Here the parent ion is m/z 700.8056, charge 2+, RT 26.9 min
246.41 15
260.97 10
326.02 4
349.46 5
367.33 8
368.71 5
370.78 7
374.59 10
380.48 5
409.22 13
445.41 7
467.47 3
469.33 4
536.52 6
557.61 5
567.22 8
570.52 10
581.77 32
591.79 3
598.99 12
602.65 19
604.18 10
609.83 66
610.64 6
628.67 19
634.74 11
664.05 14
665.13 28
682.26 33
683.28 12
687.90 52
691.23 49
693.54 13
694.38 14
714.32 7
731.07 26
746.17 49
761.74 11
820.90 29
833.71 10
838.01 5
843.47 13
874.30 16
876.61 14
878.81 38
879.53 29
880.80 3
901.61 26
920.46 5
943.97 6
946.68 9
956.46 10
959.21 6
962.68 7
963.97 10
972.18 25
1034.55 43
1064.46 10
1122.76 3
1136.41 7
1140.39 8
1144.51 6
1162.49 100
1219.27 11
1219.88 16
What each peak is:
- 367.33: y_3 +QGY
- 567.22: y_5 +EA
- 714.32: y_6 +M(+15.99)
- 843.47: y_7 +E
- 1140.39: y_10 +PAE
- 1034.55: b_9
- 1162.49: b_10 +Q
- 1144.51: b_10-H2O
Best candidate: FIPAEEM(+15.99)EAQGY
Assignment confidence: 0.99
Chemical formula: C62H89N13O22S
Error: +0.0 ppm
Bond coverage: 6 of 11
Protein match: Peptide methionine sulfoxide reductase MsrB (msrB, A0ABY6HF03)
Location: 128-139
Organism: Acetobacterium wieringae
Observed mass: 1399.597 Da
Peptide ends: one end was not made by the enzyme

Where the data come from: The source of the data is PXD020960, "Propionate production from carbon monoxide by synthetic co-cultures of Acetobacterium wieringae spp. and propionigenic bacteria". The study's record names Acetobacterium wieringae and Anaerotignum neopropionicum DSM 3847. Sample conditions: strain: Acetobacterium wieringae strain JM + Anaerotignum neopropionicum DSM 3847; material: cell pellet; treatment: carbon monoxide with 20 mM acetate; medium: basal medium with 1 mM formate, 0.1 g/L yeast extract, 20 mM acetate, CO/N2/CO2 (50:30:20) headspace; time: day 15; extract: SDS lysate, in-gel trypsin digest; fraction: gel slice 4. The enzyme used for digestion was trypsin. The peptide ions were fragmented by CID; the mass spectrometer was LTQ Orbitrap. Fragment tolerance: 0.5 m/z.